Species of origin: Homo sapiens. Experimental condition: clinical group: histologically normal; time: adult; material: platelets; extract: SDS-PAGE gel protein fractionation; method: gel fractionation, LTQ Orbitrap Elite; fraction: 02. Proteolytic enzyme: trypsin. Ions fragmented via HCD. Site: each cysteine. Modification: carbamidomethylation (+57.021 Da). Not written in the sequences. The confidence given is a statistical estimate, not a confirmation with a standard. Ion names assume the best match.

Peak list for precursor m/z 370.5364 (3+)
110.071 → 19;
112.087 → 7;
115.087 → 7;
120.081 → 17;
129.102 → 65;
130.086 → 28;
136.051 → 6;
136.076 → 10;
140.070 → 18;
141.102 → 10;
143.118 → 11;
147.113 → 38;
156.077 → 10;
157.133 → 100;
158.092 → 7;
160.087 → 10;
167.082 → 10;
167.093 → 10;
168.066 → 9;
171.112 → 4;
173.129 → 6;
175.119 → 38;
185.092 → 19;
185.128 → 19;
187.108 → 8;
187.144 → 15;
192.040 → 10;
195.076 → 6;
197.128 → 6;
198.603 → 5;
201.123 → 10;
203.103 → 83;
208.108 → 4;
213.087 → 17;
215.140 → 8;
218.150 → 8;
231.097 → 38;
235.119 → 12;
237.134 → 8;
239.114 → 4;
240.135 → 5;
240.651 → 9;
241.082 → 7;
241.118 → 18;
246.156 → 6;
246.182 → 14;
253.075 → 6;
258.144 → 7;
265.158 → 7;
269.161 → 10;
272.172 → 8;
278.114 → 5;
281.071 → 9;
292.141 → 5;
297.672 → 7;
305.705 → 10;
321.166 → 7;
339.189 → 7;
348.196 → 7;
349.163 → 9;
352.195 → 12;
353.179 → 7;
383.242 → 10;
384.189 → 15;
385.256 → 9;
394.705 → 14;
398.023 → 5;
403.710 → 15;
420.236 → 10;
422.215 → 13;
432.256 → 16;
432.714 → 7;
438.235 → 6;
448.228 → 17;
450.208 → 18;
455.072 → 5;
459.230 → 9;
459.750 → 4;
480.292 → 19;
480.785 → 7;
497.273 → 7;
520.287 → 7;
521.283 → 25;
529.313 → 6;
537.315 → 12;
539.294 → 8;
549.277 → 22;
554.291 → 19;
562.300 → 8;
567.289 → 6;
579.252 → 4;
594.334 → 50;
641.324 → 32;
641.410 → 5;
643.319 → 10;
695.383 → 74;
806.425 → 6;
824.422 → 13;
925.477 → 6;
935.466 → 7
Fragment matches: y(1)+ (147.113), y(2)+ (246.182), y(3)+ (383.242), y(4)+ (480.292), y(4)++ (240.651), y(5)+ (537.315), y(5)++ (269.161), y(6)+ (594.334), y(6)++ (297.672), y(7)+ (695.383), y(7)++ (348.196), y(8)+ (824.422), y(9)+ (925.477), b(2)+ (185.128), b(9)++ (432.714), y(1)-H2O+ (129.102), y(1)-NH3+ (130.086), y(5)-NH3+ (520.287), y(7)-H2O++ (339.189), y(8)-H2O+ (806.425), y(8)-H2O++ (403.710), a(2)+ (157.133), int GPH (292.141), int GGPH (349.163), imm(H) (110.071)
Candidate peptides:
1. ALTQ[+0.9840]TGGPHVK	almost certain, 99%
PTMs: deamidation on Q4
Calculated monoisotopic mass: 1108.5877 Da
Precursor error: -0.3 ppm
Measured neutral mass: 1108.587 Da
Order not shown by the fragments: A1-L2